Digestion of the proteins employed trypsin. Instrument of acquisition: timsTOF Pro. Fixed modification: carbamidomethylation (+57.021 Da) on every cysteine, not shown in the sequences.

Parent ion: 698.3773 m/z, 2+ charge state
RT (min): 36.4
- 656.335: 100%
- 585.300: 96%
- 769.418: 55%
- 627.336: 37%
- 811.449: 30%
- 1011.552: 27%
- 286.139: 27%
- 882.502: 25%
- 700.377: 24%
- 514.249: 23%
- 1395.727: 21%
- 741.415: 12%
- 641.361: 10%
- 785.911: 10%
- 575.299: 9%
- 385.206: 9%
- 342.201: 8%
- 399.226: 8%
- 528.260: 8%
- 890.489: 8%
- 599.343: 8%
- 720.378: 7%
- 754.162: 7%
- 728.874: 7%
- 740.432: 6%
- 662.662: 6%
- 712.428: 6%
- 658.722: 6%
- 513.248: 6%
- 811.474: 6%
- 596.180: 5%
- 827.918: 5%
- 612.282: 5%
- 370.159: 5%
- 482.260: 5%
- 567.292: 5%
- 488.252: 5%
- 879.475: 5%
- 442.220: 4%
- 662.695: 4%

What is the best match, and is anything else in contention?
1. GEVVEILAPSPER	99%

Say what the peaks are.
  286.14 b_3
  342.20 internal-VEI
  385.21 b_4
  488.25 y_4
  514.25 b_5
  567.29 y_5-H2O
  585.30 y_5
  599.34 a_6
  627.34 b_6
  656.34 y_6
  740.43 b_7
  769.42 y_7
  811.45 b_8
  882.50 y_8
  890.49 b_9-H2O
  1011.55 y_9